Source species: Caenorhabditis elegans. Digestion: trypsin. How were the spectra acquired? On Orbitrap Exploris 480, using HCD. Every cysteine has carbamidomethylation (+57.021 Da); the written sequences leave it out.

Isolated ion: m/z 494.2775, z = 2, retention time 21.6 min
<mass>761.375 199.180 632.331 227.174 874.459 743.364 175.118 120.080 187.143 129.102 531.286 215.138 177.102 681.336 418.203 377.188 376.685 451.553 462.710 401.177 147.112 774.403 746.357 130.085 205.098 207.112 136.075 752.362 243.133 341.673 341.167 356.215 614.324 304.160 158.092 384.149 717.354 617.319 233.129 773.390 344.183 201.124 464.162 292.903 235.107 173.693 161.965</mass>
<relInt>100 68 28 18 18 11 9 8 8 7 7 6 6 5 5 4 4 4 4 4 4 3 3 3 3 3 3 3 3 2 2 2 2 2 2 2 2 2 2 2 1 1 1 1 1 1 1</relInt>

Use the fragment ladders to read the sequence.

The precursor sits at m/z 494.2775 with charge 2+, so the neutral mass is 986.540 Da.

Start at 19.018 (water plus a proton) and follow the y series from the C-terminus:
y1 175.118: +156.100 = R
y2 304.160: +129.042 = E
y3 418.203: +114.043 = N
y4 531.286: +113.083 = L/I
y5 632.331: +101.045 = T
y6 761.375: +129.044 = E
y7 874.459: +113.084 = L/I
Final y -> MH+: 113.09 = L/I

b series, N-terminal end first, starting from the mass of a proton (1.007):
b2 227.174: +226.167 = possibly L/I + L/I
b3 356.215: +129.041 = E

Match: IIETINER, calculated mass 986.540 Da. Note that the steps do not separate L from I.

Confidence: confident, 99%
Peaks accounted for:
- 158.092: y1-NH3
- 175.118: y1
- 187.143: internal TI-CO
- 199.180: a2
- 215.138: internal TI
- 227.174: b2
- 243.133: internal IE
- 304.160: y2
- 356.215: b3
- 401.177: y3-NH3
- 418.203: y3
- 531.286: y4
- 614.324: y5-H2O
- 632.331: y5
- 743.364: y6-H2O
- 761.375: y6
- 874.459: y7